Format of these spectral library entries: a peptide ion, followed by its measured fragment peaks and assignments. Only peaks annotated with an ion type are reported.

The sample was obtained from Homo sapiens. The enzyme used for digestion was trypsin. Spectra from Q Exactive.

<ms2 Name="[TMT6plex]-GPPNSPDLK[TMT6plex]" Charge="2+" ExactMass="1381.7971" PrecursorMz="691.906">
<mz_array>212.103 230.170 259.197 287.192 299.135 309.156 376.276 384.245 396.188 489.361 511.216 548.815 567.343 595.341 604.387 608.269 654.379 682.374 701.443 788.475 894.456 902.518 999.571 1096.624</mz_array>
<intensity_array>6 100 15 45 9 8 29 12 7 56 4 9 5 17 8 13 11 13 40 16 25 10 21 19</intensity_array>
<annotation>"int(PN)" "intact tag" "a1" "b1" "int(PNS)" "int(PPN)" "y1" "b2" "int(PPNS)" "y2" "int(PNSPD)" "y8^2" "a4" "b4" "y3" "int(PPNSPD)" "a5" "b5" "y4" "y5" "b7" "y6" "y7" "y8"</annotation>
</ms2>
P(correct): 0.99

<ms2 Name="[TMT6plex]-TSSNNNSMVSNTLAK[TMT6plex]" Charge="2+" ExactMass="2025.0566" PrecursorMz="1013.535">
<mz_array>230.170 303.223 331.218 376.277 390.256 418.251 447.314 477.288 505.281 560.397 591.330 619.327 661.445 705.374 733.371 775.488 819.419 847.414 862.522 906.450 916.434 934.448 961.589 1037.494 1047.473 1048.456 1065.487 1092.637 1164.556</mz_array>
<intensity_array>100 12 18 47 5 16 35 7 12 15 5 12 11 6 16 7 5 20 26 12 6 25 8 13 9 8 29 8 13</intensity_array>
<annotation>"intact tag" "a1" "b1" "y1" "a2" "b2" "y2" "a3" "b3" "y3" "a4" "b4" "y4" "a5" "b5" "y5" "a6" "b6" "y6" "a7" "b7-H2O" "b7" "y7" "a8" "b8-H2O" "b8-NH3" "b8" "y8" "b9"</annotation>
</ms2>
P(correct): 0.99